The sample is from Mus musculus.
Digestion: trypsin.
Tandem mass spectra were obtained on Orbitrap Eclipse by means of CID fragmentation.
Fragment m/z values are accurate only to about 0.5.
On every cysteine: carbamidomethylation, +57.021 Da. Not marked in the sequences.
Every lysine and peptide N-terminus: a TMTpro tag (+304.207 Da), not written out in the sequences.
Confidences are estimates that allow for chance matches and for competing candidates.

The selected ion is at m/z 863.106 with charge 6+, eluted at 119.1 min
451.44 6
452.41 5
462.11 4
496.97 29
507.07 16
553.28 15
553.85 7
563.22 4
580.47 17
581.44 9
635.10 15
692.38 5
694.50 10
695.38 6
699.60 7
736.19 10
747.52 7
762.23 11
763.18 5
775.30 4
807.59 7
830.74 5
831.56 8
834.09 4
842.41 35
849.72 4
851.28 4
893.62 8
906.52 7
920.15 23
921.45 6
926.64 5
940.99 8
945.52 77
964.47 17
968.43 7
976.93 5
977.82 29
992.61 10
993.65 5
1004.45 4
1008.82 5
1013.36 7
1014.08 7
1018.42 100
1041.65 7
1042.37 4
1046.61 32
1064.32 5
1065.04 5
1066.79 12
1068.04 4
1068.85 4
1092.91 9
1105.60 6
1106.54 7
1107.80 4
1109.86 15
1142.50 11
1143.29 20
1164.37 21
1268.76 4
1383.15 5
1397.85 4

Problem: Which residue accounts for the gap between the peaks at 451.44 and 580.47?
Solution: Gap: 129.03 | Match: glutamate (E) | Residue mass: 129.04

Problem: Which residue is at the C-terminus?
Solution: Lysine [K].

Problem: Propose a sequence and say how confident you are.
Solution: FEIINAIYEPTEEECEWKPDEEDEVSEELKEK
Probability: 99%

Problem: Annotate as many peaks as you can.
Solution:
* 451.44 = y1
* 580.47 = y2
* 507.07 = y3^2
* 736.19 = y7^2
* 694.50 = b3
* 807.59 = b4
* 992.61 = b6
* 496.97 = b6^2
* 1105.60 = b7
* 1268.76 = b8
* 635.10 = b8^2
* 1397.85 = b9
* 893.62 = a5
* 553.28 = a2 or b7^2
* 695.38 = b3 iso1
* 993.65 = b6 iso1

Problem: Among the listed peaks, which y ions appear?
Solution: y1, y2, y3 and y7.

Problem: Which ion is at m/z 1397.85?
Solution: m/z 1397.85 corresponds to b9, i.e. the first 9 residues (FEIINAIYE), charge 1+.

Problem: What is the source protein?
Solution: Nucleosome assembly protein 1-like 1 (Nap1l1, P28656), residues 118 to 149.